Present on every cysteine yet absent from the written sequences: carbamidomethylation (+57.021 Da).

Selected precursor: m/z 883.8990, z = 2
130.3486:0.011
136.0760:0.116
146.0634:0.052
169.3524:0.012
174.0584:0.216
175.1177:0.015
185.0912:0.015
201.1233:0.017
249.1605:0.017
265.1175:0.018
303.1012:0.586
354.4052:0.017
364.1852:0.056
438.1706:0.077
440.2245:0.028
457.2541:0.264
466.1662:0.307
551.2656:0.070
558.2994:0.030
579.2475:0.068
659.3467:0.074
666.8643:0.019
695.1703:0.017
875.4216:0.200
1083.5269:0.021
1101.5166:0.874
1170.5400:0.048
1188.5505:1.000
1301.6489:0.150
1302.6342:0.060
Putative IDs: {"[+42.0106]-MEYISPESETTPGGAR": 0.99}
Modified residues: acetylation on the N-terminus; Calculated mass: 1765.7829 Da; Precursor error: +0.3 ppm; Explained intensity: 92%; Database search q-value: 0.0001; From protein: 60S ribosomal export protein NMD3 (LOC113500737, A0A7E5W9V3)
Peaks accounted for:
136.08: imm. Y
146.06: a1
174.06: b1
175.12: y1
185.09: int(SP)
201.12: int(IS)
303.10: b2
364.19: int(YIS)
438.17: a3
440.22: y5-NH3
457.25: y5
466.17: b3
551.27: y11^2
558.30: y6
579.25: b4
659.35: y7
875.42: y9
1101.52: y11
1170.54: y12-H2O
1188.55: y12

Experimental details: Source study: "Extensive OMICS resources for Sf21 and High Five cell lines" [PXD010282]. The study covers Spodoptera frugiperda and Trichoplusia ni. The sample: strain: High Five; material: cells; extract: tryptic peptides, high pH reversed-phase prefractionated; method: MaxQuant Andromeda peak list, HCD FTMS. Proteins were cut into peptides with trypsin. Fragments with a clear isotope pattern were recalculated as singly charged ions.